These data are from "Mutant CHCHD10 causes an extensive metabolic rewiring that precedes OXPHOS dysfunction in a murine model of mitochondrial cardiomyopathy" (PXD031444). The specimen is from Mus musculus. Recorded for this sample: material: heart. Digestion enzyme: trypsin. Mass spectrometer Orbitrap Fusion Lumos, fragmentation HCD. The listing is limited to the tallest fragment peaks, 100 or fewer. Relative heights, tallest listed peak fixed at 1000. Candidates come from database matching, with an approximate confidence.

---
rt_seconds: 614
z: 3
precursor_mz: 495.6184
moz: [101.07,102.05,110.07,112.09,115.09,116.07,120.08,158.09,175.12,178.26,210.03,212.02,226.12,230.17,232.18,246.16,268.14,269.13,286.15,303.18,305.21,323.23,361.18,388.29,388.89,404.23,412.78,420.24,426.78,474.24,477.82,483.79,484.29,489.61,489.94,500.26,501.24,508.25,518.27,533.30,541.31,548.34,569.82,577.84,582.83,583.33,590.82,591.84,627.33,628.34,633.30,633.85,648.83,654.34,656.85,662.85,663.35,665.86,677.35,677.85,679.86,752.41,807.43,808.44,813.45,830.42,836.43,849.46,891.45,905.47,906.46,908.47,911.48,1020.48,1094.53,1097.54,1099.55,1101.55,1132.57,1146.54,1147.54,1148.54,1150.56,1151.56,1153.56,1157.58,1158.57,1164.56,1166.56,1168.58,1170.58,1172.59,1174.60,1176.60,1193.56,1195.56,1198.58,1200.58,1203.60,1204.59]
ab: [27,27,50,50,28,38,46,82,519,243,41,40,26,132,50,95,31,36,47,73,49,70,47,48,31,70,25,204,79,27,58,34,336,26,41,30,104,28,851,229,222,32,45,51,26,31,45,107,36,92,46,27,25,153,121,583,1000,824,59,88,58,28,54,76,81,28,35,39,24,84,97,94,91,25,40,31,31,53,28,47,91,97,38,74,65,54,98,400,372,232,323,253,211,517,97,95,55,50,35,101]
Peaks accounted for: 175.12: y1, 303.18: y2, 404.23: y3, 518.27: y4, 633.30: y5, 533.30: y6++, 420.24: b1, 426.78: b2++, 484.29: b3++, 541.31: b4++, 591.84: b5++, 158.09: y1-NH3, 286.15: y2-NH3, 500.26: y4-H2O, 501.24: y4-NH3, 582.83: b5-H2O++, 583.33: b5-NH3++, 489.61: precursor-H2O+++, 489.94: precursor-NH3+++, 101.07: imm Q, 112.09: imm R-NH3, 305.21: intact tag
Ranking:
1) [+304.2071]-DK[+304.2071]DNTQR - 99%
Mods: a TMTpro tag on the N-terminus and a TMTpro tag on K2; Chemical formula: C49[13C]14H107N15[15N]4O21; Calculated monoisotopic mass: 1483.8240 Da; Precursor error: +6.3 ppm; Bond coverage: 6 of 6; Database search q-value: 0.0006; From protein: Plectin (Plec, Q9QXS1); Position in protein: 2403-2409; Protein's organism: Mus musculus; Neutral mass: 1483.833 Da